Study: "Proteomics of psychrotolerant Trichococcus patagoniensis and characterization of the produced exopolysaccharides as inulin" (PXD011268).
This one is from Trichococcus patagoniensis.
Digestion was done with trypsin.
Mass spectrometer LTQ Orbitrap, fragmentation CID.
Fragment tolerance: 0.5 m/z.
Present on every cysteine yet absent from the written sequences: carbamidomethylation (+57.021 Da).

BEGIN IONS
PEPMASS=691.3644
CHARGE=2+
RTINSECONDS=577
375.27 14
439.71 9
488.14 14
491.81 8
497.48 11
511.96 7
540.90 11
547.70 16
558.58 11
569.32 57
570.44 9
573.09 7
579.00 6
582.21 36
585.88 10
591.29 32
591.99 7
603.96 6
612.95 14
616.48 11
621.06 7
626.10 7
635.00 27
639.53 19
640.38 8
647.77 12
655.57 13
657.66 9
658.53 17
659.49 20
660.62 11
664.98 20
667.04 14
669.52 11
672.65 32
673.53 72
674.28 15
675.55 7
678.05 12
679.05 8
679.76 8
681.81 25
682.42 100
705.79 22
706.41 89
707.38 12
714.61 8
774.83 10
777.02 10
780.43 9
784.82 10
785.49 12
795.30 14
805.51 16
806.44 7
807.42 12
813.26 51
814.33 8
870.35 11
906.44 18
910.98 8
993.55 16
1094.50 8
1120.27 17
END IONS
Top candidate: LSSTSTVHGHLSR
Confidence: firm, 99%
Calculated mass: 1380.7110 Da
Matched intensity: 38%
Bonds covered: 10 of 12
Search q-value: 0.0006
Neutral mass: 1380.714 Da
Explained peaks: 375.27 is y3 | 497.48 is y9++ | 569.32 is y5 | 570.44 is y5 isotope | 591.29 is y11++ | 635.00 is y12++ | 682.42 is p-H2O++ | 706.41 is y6 | 707.38 is y6 isotope | 805.51 is y7 | 806.44 is y7 isotope | 870.35 is b9 | 906.44 is y8 | 993.55 is y9 | 1094.50 is y10